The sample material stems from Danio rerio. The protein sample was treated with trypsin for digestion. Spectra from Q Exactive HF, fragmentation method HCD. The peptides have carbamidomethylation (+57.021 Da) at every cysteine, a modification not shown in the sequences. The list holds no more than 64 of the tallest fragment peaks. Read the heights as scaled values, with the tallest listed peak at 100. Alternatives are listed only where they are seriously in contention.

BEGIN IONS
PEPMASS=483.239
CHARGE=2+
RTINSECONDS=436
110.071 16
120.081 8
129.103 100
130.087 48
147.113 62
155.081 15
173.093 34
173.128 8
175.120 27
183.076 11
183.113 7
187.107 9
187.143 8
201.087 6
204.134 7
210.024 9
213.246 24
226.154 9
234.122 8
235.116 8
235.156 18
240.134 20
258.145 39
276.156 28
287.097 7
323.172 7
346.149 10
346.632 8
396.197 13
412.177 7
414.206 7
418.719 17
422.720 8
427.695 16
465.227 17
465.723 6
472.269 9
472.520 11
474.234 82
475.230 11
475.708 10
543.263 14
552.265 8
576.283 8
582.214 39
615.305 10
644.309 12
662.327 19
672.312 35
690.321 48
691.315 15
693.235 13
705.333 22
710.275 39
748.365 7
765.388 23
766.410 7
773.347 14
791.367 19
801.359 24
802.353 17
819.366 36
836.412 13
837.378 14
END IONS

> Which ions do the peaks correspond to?
y1	147.113
y2	276.156
y4	552.265
y6	765.388
y7	836.412
y7 2+	418.719
b2	201.087
b4	414.206
b6	690.321
b7	819.366
y1-H2O	129.103
y1-NH3	130.087
y2-H2O	258.145
y6-NH3	748.365
b2-H2O	183.076
b4-H2O	396.197
b5-H2O	543.263
b6-H2O	672.312
b7-H2O	801.359
a2	173.093
a6	662.327
a7	791.367
prec-H2O 2+	474.234
F immonium	120.081

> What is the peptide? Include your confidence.
#1 EAGRFEEK (confidence 99%)

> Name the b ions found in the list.
b2, b4, b6 and b7.

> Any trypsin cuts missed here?
1, namely after R4.

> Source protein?
NAD(+) hydrolase SARM1 (sarm1, F1QWA8), residues 591 to 598; number of other genes with the same peptide: 1.

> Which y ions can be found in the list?
y1, y2, y4, y6 and y7.